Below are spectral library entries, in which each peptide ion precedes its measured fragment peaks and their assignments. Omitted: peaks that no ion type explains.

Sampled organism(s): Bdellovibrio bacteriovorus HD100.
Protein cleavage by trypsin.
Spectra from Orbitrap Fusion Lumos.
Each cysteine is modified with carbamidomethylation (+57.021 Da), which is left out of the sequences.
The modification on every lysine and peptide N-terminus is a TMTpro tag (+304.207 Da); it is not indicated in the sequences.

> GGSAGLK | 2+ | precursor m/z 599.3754
305.2134 / 32.2 [intact tag] | 362.2356 / 24.5 [b(1)]
419.2570 / 14.9 [b(2)] | 451.3192 / 100.0 [y(1)]
478.2910 / 10.2 [a(3)] | 506.2892 / 37.5 [b(3)]
549.3287 / 18.4 [a(4)] | 564.4028 / 23.9 [y(2)]
577.3262 / 52.4 [b(4)] | 590.3688 / 9.1 [precursor-18^2]
621.4255 / 57.5 [y(3)] | 634.3469 / 64.7 [b(5)]
692.4631 / 36.5 [y(4)] | 719.4363 / 30.8 [a(6)]
747.4307 / 84.1 [b(6)] | 779.4925 / 14.5 [y(5)]
836.5150 / 25.4 [y(6)]
P(correct): 99%